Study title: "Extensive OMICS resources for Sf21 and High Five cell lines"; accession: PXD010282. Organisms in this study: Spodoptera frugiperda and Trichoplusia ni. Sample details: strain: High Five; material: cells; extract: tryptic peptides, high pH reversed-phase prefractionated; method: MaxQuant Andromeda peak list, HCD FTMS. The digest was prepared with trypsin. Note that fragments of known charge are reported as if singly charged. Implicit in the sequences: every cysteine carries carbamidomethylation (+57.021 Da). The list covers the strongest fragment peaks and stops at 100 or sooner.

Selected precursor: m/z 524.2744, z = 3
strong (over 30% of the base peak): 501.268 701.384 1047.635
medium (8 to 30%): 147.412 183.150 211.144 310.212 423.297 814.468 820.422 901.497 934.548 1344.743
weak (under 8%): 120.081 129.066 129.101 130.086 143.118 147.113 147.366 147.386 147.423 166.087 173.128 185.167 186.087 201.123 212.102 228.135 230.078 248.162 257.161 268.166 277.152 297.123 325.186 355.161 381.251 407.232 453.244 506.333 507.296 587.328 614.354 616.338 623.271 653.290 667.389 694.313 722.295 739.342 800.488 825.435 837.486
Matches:
1) GQGVDNVSISLPEQK | high, 99%
Chemical formula: C66H111N19O25; Precursor error: +1.0 ppm; Matched intensity: 31%; Neutral mass: 1569.801 Da
Ions assigned: y1 at 147.113 | y4 at 501.268 | y5 at 614.354 | y6 at 701.384 | y7 at 814.468 | y8 at 901.497 | b2 at 186.087 | y1-18 at 129.101 | y1-17 at 130.086 | y2-18 at 257.161 | b7-17 at 653.290 | b8-18 at 739.342 | internal-PEQ at 355.161